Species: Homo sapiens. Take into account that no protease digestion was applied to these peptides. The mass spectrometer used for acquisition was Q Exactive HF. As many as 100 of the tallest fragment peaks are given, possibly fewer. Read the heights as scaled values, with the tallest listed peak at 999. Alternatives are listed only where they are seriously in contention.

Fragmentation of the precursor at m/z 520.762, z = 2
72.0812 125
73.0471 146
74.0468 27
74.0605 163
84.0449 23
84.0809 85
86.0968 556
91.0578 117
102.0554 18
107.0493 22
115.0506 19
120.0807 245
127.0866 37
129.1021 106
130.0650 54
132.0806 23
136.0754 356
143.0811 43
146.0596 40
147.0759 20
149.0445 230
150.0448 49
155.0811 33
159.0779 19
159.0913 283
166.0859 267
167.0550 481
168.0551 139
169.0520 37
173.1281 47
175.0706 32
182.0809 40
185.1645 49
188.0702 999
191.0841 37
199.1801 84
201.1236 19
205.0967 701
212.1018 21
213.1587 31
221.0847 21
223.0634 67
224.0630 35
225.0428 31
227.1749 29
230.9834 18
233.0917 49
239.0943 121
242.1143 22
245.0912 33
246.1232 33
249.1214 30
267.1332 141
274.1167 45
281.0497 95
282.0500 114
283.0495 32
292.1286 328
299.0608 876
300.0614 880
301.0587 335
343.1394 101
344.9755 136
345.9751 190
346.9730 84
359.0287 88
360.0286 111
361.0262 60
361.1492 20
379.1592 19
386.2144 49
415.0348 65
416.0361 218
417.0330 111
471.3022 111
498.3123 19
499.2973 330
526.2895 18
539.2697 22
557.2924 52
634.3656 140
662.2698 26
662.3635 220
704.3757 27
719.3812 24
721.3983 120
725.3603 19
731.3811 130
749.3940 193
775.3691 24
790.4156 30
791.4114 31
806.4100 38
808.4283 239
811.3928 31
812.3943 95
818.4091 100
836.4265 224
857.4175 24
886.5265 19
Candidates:
* RAASIYSSW: 99%
PTMs: none
Intensity explained: 33%
Protein: Golgi-specific brefeldin A-resistance guanine nucleotide exchange factor 1 (GBF1, Q92538)
Position in protein: 1509-1517
Taxon: Homo sapiens
Measured neutral mass: 1039.509 Da
Order not fixed by the main ion series: R1-S4
Marked peaks:
205.10	y1
292.13	y2
379.16	y3
386.21	b4
499.30	b5
662.36	b6
749.39	b7
836.43	b8
274.12	y2-H2O
361.15	y3-H2O
731.38	b7-H2O
818.41	b8-H2O
471.30	a5
634.37	a6
721.40	a7
808.43	a8
86.10	Imm-L/I
136.08	Imm-Y
159.09	Imm-W